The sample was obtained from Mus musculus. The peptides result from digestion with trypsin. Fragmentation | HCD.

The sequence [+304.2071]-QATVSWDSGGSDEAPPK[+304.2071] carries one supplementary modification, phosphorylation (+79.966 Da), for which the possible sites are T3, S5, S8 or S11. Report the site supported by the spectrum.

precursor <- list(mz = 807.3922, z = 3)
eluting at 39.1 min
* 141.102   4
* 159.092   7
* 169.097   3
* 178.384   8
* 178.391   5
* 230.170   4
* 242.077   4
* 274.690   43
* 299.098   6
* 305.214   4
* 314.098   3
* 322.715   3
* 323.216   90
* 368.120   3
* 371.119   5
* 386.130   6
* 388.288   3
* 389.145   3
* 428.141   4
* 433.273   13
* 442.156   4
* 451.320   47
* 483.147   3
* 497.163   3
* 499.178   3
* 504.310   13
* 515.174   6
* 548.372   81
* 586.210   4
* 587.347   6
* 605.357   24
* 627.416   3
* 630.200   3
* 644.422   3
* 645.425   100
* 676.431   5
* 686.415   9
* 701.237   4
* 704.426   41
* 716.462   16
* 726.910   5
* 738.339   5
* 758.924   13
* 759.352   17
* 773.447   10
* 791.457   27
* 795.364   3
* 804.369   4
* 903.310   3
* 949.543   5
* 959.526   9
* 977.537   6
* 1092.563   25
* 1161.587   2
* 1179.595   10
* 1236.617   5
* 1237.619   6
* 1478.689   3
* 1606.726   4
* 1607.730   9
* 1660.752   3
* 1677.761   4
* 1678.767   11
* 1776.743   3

The evidence from b8 at 1179.595 and b9 at 1236.617 fits S11 and not S8. Take b5 at 791.457, b7 at 1092.563 and b8 at 1179.595: this evidence fits S11 and not S5. Ion evidence (b4 at 704.426, b5 at 791.457 and b7 at 1092.563) fits S11, not T3. It is on S11, making the peptide [+304.2071]-QATVSWDSGGS[+79.9663]DEAPPK[+304.2071].

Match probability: 0.98
Peak assignments: 451.320 -> y1, 548.372 -> y2, 274.690 -> y2++, 645.425 -> y3, 323.216 -> y3++, 716.462 -> y4, 433.273 -> b1, 504.310 -> b2, 605.357 -> b3, 704.426 -> b4, 791.457 -> b5, 977.537 -> b6, 1092.563 -> b7, 1179.595 -> b8, 1236.617 -> b9, 627.416 -> y3-H2O, 587.347 -> b3-H2O, 686.415 -> b4-H2O, 773.447 -> b5-H2O, 959.526 -> b6-H2O, 1161.587 -> b8-H2O, 1606.726 -> b13-H3PO4, 1677.761 -> b14-H3PO4, 676.431 -> a4, 949.543 -> a6, 141.102 -> int(AP-CO), 169.097 -> int(AP), 389.145 -> int(SWD), 159.092 -> immonium W, 305.214 -> whole tag, 1237.619 -> b9 M+1